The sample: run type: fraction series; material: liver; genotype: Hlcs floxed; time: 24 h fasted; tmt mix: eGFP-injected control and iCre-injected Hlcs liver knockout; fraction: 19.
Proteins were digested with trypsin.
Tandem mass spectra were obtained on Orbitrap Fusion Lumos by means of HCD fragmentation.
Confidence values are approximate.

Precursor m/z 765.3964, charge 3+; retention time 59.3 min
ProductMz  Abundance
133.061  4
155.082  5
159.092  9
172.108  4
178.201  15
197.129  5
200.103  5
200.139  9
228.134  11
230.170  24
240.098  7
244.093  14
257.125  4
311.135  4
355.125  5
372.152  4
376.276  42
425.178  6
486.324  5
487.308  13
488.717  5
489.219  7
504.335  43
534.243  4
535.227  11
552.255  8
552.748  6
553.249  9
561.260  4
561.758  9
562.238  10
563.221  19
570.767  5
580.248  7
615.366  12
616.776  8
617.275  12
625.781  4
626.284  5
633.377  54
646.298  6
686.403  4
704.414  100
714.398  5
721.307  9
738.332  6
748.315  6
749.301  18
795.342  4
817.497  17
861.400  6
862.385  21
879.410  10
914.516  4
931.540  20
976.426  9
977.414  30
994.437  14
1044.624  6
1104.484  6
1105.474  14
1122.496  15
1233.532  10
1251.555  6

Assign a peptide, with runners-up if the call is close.
QAQDHWLDQQLNIAEQK(+229.16)
ID confidence: 99%
Also possible: n/a

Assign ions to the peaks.
704.414 [y4]; 633.377 [y3]; 504.335 [y2]; 376.276 [y1]; 977.414 [b8-NH3]; 230.170 [tag ion]; 862.385 [b7-NH3]; 931.540 [y6]; 563.221 [b5-NH3]; 749.301 [b6-NH3]; 817.497 [y5]; 1122.496 [b9]; 244.093 [QD internal]; 1105.474 [b9-NH3]; 994.437 [b8]; 487.308 [y2-NH3]; 615.366 [y3-H2O]; 228.134 [LN internal]; 879.410 [b7]; 1233.532 [b10-NH3]; 562.238 [b5-H2O]; 159.092 [W immonium]; 976.426 [b8-H2O]; 200.139 [LN-CO internal]; 553.249 [b9-H2O++ isotope]; 552.255 [a5]; 616.776 [b10-H2O++]; 580.248 [b5]; 425.178 [b4-H2O]; 552.748 [b9-H2O++]; 748.315 [b6-H2O]; 861.400 [b7-H2O]; 1104.484 [b9-H2O]; 1044.624 [y7]; 488.717 [b8-H2O++]; 626.284 [b10++ isotope]; 200.103 [b2]; 486.324 [y2-H2O]; 257.125 [QQ internal]; 372.152 [DQQ internal]; 625.781 [b10++]; 686.403 [y4-H2O]; 914.516 [y6-NH3]; 172.108 [a2]; 311.135 [b3-NH3]

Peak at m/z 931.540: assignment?
The peak at m/z 931.540 is the ion y6, which here means the last 6 residues (NIAEQK), charge 1+.

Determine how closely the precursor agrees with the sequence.
Error +0.9 ppm vs. calculated m/z 765.3957.

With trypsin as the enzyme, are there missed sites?
No missed sites.